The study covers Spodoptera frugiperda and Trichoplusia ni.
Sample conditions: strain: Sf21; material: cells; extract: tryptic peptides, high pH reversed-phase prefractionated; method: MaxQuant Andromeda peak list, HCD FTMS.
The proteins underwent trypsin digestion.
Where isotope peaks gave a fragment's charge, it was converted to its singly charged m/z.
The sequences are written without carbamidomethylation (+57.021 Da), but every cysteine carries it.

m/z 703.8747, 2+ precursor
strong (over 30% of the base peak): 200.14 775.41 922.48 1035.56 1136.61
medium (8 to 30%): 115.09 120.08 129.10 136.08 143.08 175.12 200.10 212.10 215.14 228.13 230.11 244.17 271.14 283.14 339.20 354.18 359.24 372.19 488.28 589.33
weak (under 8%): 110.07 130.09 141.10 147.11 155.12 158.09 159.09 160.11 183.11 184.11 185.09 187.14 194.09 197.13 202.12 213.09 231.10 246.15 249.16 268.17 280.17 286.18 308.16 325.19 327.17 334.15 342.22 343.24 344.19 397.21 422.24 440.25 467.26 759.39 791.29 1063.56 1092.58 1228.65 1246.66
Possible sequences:
1. AAQTLFWTELAR (0.99)
Modified residues: none; Theoretical neutral mass: 1405.7354 Da; Matched intensity: 69%; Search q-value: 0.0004
Annotated peaks: 922.48 y7 | 775.41 y6 | 1136.61 y9 | 1035.56 y8 | 589.33 y5 | 175.12 y1 | 143.08 b2 | 354.18 b4-H2O | 212.10 int. QT-H2O | 120.08 imm. F | 115.09 a2 | 359.24 y3 | 271.14 b3 | 372.19 b4 | 488.28 y4 | 215.14 int. TL | 230.11 int. QT | 200.10 int. AQ | 213.09 int. TE-H2O | 246.15 y2 | 467.26 b5-H2O | 187.14 int. TL-CO | 159.09 imm. W | 1246.66 y10-H2O | 197.13 int. TL-H2O | 342.22 y3-NH3 | 334.15 int. FW | 158.09 y1-NH3 | 202.12 int. QT-CO | 231.10 int. TE